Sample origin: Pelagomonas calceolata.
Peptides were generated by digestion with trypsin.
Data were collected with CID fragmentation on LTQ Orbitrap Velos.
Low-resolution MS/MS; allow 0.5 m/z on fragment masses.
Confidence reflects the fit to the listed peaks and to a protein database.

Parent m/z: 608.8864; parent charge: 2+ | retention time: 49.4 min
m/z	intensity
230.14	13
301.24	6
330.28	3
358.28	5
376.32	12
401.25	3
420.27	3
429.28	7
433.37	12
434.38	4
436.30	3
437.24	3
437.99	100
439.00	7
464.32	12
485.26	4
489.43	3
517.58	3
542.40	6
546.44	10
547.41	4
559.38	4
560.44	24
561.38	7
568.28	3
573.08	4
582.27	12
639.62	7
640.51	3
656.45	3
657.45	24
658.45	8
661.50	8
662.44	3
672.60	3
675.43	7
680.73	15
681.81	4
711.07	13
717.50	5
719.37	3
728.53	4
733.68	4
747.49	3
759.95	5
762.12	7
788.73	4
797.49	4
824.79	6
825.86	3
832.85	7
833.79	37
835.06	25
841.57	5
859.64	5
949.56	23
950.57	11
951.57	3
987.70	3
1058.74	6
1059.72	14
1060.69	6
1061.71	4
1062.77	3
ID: (+229.16)-GAALDALK(+229.16) (prob. 98%)
Calculated mass: 1215.7593 Da; Mass error: -0.8 ppm; Intensity explained: 17%; Bonds covered: 6 of 7; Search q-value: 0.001; From protein: Uncharacterized protein (PCAL00307_LOCUS5197, A0A7S3ZPY6); Location: 136-143; Organism: Pelagomonas calceolata; Neutral mass: 1215.758 Da
Annotated peaks: 330.28 is a2; 376.32 is y1; 401.25 is a3; 429.28 is b3; 489.43 is y2; 560.44 is y3; 561.38 is y3 isotope; 657.45 is b5; 675.43 is y4; 728.53 is b6; 859.64 is y6